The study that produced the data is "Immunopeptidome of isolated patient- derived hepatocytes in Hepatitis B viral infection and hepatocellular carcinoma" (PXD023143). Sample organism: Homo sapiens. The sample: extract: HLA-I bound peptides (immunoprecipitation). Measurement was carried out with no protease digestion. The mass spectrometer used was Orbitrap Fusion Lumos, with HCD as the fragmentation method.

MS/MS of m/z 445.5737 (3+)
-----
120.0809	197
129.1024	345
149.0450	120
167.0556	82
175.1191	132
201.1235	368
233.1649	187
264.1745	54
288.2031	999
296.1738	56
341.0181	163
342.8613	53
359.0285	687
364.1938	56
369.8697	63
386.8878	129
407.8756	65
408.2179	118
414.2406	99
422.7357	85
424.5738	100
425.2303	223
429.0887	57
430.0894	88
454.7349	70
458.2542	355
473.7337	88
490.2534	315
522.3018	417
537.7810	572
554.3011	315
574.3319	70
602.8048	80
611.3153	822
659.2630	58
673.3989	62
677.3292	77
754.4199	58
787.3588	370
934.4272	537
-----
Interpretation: IFKEREEDLR
Est. probability: 0.99
Other possibilities: -
Modifications: none
Formula: C58H95N17O19
Precursor mass error: +0.2 ppm
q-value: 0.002
Assignments: 120.08 is immonium F | 175.12 is y1 | 233.16 is a2 | 288.20 is y2 | 473.73 is y7++ | 537.78 is y8++ | 602.80 is y9-NH3++ | 611.32 is y9++